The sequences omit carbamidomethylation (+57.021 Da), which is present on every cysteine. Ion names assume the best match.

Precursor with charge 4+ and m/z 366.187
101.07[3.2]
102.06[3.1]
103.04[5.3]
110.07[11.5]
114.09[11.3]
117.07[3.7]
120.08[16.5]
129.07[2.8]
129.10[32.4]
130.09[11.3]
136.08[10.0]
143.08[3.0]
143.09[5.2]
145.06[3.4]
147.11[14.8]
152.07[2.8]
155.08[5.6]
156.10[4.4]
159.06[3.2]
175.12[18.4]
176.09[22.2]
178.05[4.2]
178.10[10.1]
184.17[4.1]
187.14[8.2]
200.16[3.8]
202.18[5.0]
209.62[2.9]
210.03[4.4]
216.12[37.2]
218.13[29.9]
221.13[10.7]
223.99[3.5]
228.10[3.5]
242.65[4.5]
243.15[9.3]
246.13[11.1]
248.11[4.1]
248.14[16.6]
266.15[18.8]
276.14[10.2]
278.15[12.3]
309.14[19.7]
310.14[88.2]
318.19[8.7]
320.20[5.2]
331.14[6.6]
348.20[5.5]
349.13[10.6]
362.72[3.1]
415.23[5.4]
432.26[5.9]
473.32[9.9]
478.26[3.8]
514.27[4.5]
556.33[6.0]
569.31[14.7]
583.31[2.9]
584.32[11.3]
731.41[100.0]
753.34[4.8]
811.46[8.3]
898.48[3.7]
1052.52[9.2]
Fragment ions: 110.07 is immonium H; 117.07 is a2; 120.08 is immonium F; 145.06 is b2; 175.12 is y1; 228.10 is b3-H2O; 362.72 is y6++; 473.32 is y4; 478.26 is y9++; 811.46 is y7; 898.48 is y8; 1052.52 is y10-NH3
First choice: GSTFNGSSNHGIKR - 0.90
Modifications: none
Molecular formula: C60H96N22O21
Matched intensity: 13%
Cleavages seen: 7 of 13
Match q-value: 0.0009
From protein: tRNA (guanine(10)-N(2))-methyltransferase (TRM11, Q12463)
Organism: Saccharomyces cerevisiae
Neutral mass: 1460.719 Da

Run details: Species in the dataset: Chlamydomonas reinhardtii and Saccharomyces cerevisiae. Yeast grown in full glucose medium, glass-bead lysis, GFP-Trap pull-down, on-bead trypsin digest, C18 stage tips; 30 cm C18 column, 90 min gradient, Q Exactive HF, data-dependent top15 HCD. Experimental condition: material: cell lysate; medium: full medium with 2% glucose; extract: GFP-Trap co-immunoprecipitation, on-bead tryptic digest. The protein sample was treated with trypsin for digestion. Instrument = Q Exactive HF. Where isotope peaks gave a fragment's charge, it was converted to its singly charged m/z.